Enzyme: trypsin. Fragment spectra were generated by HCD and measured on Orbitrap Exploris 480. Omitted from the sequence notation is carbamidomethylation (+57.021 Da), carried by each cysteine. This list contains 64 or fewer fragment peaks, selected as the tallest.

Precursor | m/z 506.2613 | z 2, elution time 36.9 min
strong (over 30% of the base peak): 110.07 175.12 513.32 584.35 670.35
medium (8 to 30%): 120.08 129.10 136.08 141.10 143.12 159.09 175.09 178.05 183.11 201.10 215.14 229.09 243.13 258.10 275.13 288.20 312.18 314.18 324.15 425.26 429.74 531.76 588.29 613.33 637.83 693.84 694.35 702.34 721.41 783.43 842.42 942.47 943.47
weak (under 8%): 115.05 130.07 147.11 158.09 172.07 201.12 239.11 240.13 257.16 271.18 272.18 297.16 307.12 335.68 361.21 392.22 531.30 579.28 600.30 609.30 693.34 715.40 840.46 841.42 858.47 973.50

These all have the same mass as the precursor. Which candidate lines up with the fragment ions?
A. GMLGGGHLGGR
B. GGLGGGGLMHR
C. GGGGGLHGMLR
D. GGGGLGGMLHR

Pick D, GGGGLGGMLHR. b and y ion matches: 1 for A, 6 for B, 9 for C and 12 for D.

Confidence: very high
Peaks accounted for:
  110.07 imm. H
  115.05 b2
  158.09 y1-NH3
  172.07 b3
  175.12 y1
  201.10 a4
  229.09 b4
  312.18 y2
  335.68 y6++
  392.22 y7++
  425.26 y3
  613.33 y5
  670.35 y6
  783.43 y7
  840.46 y8